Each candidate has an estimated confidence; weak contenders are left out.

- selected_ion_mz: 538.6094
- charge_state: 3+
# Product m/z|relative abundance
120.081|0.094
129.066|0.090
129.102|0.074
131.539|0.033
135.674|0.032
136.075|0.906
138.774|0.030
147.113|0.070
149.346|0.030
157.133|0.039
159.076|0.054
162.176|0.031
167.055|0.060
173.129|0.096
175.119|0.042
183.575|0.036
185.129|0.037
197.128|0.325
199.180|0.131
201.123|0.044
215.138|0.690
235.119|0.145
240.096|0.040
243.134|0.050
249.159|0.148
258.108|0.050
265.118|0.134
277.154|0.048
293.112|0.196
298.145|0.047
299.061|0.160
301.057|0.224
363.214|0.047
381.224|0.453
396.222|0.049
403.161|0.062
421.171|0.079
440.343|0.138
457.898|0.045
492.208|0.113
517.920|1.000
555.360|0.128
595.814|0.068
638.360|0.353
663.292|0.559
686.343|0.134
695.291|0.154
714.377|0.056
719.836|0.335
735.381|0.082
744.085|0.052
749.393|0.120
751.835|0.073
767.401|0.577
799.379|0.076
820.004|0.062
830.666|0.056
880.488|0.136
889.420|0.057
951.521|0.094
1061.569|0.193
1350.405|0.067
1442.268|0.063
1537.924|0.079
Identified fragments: 147.11 [y1] | 381.22 [y3] | 638.36 [y6] | 767.40 [y7] | 880.49 [y8] | 951.52 [y9] | 686.34 [y12^2] | 457.90 [y12^3] | 243.13 [b2] | 663.29 [b5] | 129.10 [y1-H2O] | 363.21 [y3-H2O] | 749.39 [y7-H2O] | 1061.57 [y10-H2O] | 595.81 [y11-H2O^2] | 215.14 [a2] | 157.13 [int. AI-CO] | 185.13 [int. AI] | 235.12 [int. PH] | 240.10 [int. EQ-H2O] | 249.16 [int. IY-CO] | 258.11 [int. EQ] | 265.12 [int. YE-CO] | 277.15 [int. IY] | 293.11 [int. YE] | 403.16 [int. YEQ-H2O] | 421.17 [int. YEQ] | 492.21 [int. YEQA] | 136.08 [imm Y]
Proposed peptide: EIYEQAIESGLPHK (confidence 99%)
PTMs: none | Calculated monoisotopic mass: 1612.8097 Da | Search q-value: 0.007 | Measured neutral mass: 1612.806 Da

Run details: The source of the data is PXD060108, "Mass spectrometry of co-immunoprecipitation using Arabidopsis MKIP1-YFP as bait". The sample was prepared from Arabidopsis thaliana. Soluble leaf proteins immunoprecipitated with anti-YFP µMACS beads; TCA precipitation, microwave trypsin digestion, optional Phoenix cleanup; nanoAcquity C18 90-min gradient, Q Exactive DDA top12 HCD; MaxQuant. Sample details: strain: Col-0; extract: anti-YFP co-immunoprecipitate. Protease used: trypsin. Instrument | Q Exactive. Fragment m/z values are singly charged equivalents where a charge could be assigned, and as recorded otherwise.